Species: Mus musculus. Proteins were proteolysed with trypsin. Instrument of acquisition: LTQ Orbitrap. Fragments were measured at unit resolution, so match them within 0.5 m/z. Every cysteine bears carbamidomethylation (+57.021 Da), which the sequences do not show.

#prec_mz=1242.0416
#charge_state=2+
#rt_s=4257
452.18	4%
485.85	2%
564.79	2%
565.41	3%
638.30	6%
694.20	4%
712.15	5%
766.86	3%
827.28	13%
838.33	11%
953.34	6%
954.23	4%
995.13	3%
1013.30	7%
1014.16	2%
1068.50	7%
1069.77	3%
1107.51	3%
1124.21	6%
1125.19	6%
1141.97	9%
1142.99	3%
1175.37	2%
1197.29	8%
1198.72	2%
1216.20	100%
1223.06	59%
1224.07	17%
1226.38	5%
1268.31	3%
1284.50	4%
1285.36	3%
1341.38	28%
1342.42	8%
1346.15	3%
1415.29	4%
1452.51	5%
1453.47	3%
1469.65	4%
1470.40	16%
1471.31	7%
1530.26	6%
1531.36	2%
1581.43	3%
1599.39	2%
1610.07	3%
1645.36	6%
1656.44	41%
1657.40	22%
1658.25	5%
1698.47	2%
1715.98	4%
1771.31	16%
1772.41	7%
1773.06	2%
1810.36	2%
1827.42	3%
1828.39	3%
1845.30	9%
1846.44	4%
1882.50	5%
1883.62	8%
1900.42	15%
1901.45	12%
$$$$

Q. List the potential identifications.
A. GPDEAIEDGEEGSEDDAEWVVTK(+6.02) (confidence 0.99)

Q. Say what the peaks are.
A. 452.18 y4 | 638.30 y5 | 694.20 b7-H2O | 712.15 b7 | 827.28 b8 | 838.33 y7 | 953.34 y8 | 954.23 y8 isotope | 995.13 b10-H2O | 1013.30 b10 | 1014.16 b10 isotope | 1068.50 y9 | 1107.51 y20++ | 1124.21 b11-H2O | 1141.97 b11 | 1142.99 b11 isotope | 1197.29 y10 | 1268.31 b13-H2O | 1284.50 y11 | 1285.36 y11 isotope | 1341.38 y12 | 1342.42 y12 isotope | 1415.29 b14 | 1452.51 y13-H2O | 1470.40 y13 | 1471.31 y13 isotope | 1530.26 b15 | 1531.36 b15 isotope | 1581.43 y14-H2O | 1599.39 y14 | 1645.36 b16 | 1656.44 y15 | 1657.40 y15 isotope | 1698.47 b17-H2O | 1771.31 y16 | 1772.41 y16 isotope | 1827.42 b18-H2O | 1828.39 b18-H2O isotope | 1845.30 b18 | 1846.44 b18 isotope | 1882.50 y17-H2O | 1883.62 y17-NH3 | 1900.42 y17 | 1901.45 y17 isotope

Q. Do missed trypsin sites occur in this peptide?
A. It has none.

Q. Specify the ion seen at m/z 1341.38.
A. The peak at m/z 1341.38 comes from y12, that is, the last 12 residues (GSEDDAEWVVTK), charge 1+.

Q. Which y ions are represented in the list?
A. y4, y5, y7, y8, y9, y10, y11, y12, y13, y14, y15, y16, y17 and y20.